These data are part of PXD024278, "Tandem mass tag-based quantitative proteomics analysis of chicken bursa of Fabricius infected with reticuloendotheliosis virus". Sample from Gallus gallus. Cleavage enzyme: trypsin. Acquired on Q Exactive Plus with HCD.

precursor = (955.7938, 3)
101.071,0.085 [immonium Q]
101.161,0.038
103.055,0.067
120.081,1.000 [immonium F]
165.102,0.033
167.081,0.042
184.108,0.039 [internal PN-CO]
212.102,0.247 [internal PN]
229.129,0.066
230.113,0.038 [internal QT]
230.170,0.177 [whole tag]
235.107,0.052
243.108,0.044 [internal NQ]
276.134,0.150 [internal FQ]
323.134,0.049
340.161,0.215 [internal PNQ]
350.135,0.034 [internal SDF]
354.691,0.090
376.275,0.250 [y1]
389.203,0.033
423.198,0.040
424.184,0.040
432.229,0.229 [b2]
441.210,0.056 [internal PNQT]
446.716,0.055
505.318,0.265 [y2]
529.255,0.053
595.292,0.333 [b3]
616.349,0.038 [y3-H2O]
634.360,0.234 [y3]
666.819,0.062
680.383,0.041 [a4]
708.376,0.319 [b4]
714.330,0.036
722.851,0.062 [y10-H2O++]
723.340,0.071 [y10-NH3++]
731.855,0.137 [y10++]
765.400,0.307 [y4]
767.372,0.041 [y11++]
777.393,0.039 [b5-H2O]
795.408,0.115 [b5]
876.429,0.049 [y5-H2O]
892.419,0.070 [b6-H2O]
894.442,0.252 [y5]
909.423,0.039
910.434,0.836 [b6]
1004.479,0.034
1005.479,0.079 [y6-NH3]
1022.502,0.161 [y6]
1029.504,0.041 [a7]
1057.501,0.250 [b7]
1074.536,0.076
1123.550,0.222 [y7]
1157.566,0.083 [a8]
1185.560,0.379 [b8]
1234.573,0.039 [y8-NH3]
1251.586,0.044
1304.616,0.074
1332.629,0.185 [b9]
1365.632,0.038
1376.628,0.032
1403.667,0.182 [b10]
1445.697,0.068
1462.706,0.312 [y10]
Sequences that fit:
1) [TMT6plex]-SDYISDFQFAPNQTQEMEEK[TMT6plex]: confident, 99%
PTMs: a TMT 6/10/11-plex tag on the N-terminus and a TMT 6/10/11-plex tag on K20
Molecular formula: C120[13C]8H191N27[15N]2O43S
Intensity explained: 87%
Bonds covered: 16 of 19
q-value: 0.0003
Species: Gallus gallus